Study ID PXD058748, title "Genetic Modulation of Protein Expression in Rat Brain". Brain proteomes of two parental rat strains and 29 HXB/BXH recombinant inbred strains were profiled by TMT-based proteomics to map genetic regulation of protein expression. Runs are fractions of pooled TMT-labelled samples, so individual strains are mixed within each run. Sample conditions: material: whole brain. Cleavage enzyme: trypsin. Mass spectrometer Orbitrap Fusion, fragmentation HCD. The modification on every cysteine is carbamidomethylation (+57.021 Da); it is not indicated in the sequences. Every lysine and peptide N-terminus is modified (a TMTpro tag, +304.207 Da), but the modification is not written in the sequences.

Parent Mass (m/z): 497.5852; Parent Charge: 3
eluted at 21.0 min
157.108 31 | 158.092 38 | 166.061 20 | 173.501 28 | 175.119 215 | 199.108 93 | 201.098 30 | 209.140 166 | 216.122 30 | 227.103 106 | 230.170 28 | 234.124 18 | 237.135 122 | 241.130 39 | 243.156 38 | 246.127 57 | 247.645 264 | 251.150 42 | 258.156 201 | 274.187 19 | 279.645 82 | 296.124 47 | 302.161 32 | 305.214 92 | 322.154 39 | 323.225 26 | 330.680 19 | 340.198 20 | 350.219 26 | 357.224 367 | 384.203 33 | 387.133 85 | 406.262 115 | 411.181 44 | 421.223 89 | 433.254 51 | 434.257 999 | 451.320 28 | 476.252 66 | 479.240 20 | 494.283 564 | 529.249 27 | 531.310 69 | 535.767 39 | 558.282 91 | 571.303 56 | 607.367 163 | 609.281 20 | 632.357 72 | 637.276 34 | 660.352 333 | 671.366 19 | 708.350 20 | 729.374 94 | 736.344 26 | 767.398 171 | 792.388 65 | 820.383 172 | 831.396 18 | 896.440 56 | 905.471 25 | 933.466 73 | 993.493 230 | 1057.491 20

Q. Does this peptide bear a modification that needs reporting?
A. Reportable modification: yes; oxidation on M8.

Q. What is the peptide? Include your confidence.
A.
* EPECIHVM[Oxidation]R 99%

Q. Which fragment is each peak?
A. 157.108 y1-H2O | 158.092 y1-NH3 | 175.119 y1 | 247.645 y4-CH4SO++ | 258.156 y2-CH4SO | 279.645 y4++ | 305.214 cleaved tag | 322.154 y2 | 350.219 IHV internal | 357.224 y3-CH4SO | 387.133 PEC internal | 406.262 a1 | 411.181 CIH internal | 421.223 y3 | 434.257 b1 | 476.252 parent-CH4SO+++ | 494.283 y4-CH4SO | 529.249 y8++ | 531.310 b2 | 535.767 b6++ | 558.282 y4 | 607.367 y5-CH4SO | 632.357 a3 | 637.276 PECIH internal | 660.352 b3 | 671.366 y5 | 736.344 PECIHV internal | 767.398 y6-CH4SO | 792.388 a4 | 820.383 b4 | 831.396 y6 | 896.440 y7-CH4SO | 905.471 a5 | 933.466 b5 | 993.493 y8-CH4SO | 1057.491 y8